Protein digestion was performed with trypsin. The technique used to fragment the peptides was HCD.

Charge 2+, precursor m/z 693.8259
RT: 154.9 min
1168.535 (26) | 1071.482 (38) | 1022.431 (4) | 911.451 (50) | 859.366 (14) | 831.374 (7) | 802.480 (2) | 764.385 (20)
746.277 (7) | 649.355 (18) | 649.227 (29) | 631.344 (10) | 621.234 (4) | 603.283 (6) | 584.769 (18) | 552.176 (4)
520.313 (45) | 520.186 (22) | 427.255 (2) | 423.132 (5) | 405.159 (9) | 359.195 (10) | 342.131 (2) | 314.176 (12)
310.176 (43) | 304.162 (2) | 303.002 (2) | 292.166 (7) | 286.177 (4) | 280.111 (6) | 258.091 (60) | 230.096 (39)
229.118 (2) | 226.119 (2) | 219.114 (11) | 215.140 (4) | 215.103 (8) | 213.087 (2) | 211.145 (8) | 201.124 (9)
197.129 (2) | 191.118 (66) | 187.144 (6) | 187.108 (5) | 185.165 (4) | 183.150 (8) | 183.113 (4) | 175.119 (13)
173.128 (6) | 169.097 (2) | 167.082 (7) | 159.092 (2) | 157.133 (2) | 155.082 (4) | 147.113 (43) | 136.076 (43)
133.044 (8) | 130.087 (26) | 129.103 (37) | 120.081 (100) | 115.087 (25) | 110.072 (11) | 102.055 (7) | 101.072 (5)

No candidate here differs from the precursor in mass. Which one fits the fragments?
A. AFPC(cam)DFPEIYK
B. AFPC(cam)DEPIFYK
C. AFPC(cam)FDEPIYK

C
The b and y ions that match come to 8 for A, 7 for B and 10 for C.

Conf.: confident
Peak labels:
| m/z | ion |
|---|---|
| 102.055 | imm. E |
| 120.081 | imm. F |
| 129.103 | y1-H2O |
| 130.087 | y1-NH3 |
| 133.044 | imm. C(cam) |
| 136.076 | imm. Y |
| 147.113 | y1 |
| 183.150 | internal PI-CO |
| 191.118 | a2 |
| 211.145 | internal PI |
| 219.114 | b2 |
| 230.096 | internal PC(cam)-CO |
| 258.091 | internal PC(cam) |
| 292.166 | y2-H2O |
| 310.176 | y2 |
| 342.131 | internal DEP |
| 405.159 | internal FPC(cam) |
| 423.132 | internal C(cam)FD |
| 520.186 | internal PC(cam)FD |
| 520.313 | y4 |
| 552.176 | internal C(cam)FDE |
| 584.769 | y9++ |
| 631.344 | y5-H2O |
| 649.227 | internal PC(cam)FDE |
| 649.355 | y5 |
| 746.277 | internal PC(cam)FDEP |
| 764.385 | y6 |
| 911.451 | y7 |
| 1071.482 | y8 |
| 1168.535 | y9 |